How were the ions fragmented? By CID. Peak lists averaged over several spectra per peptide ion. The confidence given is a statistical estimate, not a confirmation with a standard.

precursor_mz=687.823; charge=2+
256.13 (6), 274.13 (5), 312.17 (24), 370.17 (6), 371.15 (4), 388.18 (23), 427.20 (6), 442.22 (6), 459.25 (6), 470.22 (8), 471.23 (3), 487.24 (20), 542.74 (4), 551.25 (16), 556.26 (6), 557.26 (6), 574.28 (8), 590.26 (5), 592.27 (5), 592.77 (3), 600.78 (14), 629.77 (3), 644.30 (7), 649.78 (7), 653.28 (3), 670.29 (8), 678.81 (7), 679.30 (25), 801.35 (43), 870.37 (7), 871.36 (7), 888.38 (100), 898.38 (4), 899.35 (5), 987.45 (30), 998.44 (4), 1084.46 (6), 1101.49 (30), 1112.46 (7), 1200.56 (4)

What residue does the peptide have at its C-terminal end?
R, arginine.

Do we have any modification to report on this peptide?
Nope.

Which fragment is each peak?
y2 +HR (312.17), y3 +D (427.20), y4 +Y (590.26), y6 +NP (801.35), y7 +S (888.38), y8 +V (987.45), y9 +N (1101.49), y9^2 (551.25), y10 +V (1200.56), y10^2 (600.78), y11^2 +S (644.30), b3 +SSV (274.13), b4 +N (388.18), b5 +V (487.24), b6 +S (574.28), y7-18 (870.37), y7-17 (871.36), y9-17 (1084.46), y9-17^2 (542.74), y10-17^2 (592.27), b3-18 (256.13), b4-18 (370.17), b4-17 (371.15), b5-17 (470.22), b6-18 (556.26), b6-17 (557.26), a5 (459.25), prec-18^2 (678.81), prec-17^2 (679.30), b5-17 iso1 (471.23), y10-17^2 iso1 (592.77)

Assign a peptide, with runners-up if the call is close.
SSVNVSNPYDHR
Conf.: 99%
Could also be: n/a